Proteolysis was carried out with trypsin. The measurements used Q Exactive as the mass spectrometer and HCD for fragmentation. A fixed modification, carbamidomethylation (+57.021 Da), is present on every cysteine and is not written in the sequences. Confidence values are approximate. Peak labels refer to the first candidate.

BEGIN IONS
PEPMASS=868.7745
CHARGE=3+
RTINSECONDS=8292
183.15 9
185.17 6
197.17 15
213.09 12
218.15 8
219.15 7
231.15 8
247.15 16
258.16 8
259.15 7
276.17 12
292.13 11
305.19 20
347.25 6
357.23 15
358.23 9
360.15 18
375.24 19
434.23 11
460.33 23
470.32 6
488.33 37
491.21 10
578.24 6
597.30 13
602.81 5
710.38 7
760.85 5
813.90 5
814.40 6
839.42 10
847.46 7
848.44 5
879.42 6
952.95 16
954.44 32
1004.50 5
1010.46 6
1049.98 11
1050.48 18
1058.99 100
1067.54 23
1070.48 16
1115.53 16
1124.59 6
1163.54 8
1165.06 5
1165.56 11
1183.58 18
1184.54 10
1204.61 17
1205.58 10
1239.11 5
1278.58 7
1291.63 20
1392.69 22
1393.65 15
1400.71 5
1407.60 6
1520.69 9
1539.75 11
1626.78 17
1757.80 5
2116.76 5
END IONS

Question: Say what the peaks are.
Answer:
218.15: y2 +AK
305.19: y3 +S
434.23: y4 +E
597.30: y5 +Y
710.38: y6 +L
839.42: y7 +E
954.44: y8 +D
1067.54: y9 +I
1204.61: y10 +H
602.81: y10²⁺
1291.63: y11 +S
1392.69: y12 +T
1539.75: y13 +F
1626.78: y14 +S
813.90: y14²⁺
1757.80: y15 +M
879.42: y15²⁺
952.95: y16²⁺ +F
1010.46: y17²⁺ +D
1058.99: y18²⁺ +P
1115.53: y19²⁺ +I
1165.06: y20²⁺ +V
276.17: b2 +KF
375.24: b3 +V
488.33: b4 +I
1400.71: b12
1004.50: b17²⁺
1049.98: y18-H2O²⁺
1050.48: y18-NH3²⁺
258.16: b2-H2O
259.15: b2-NH3
357.23: b3-H2O
470.32: b4-H2O
347.25: a3
460.33: a4
213.09: internal PD
219.15: internal FV-CO
247.15: internal FV
578.24: internal PDFMS
814.40: y14²⁺ M+1
1165.56: y20²⁺ M+1

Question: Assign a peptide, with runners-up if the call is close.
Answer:
1. KFVIPDFMSFTSHIDELYESAK - 99%

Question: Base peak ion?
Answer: mz=1058.99; ion=y18²⁺; description=the last 18 residues (PDFMSFTSHIDELYESAK), charge 2+

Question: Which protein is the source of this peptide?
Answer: Glutaminase kidney isoform, mitochondrial (GLS, O94925), residues 218 to 239.

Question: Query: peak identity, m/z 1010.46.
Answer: You are looking at y17²⁺ at m/z 1010.46, which corresponds to the last 17 residues (DFMSFTSHIDELYESAK), charge 2+.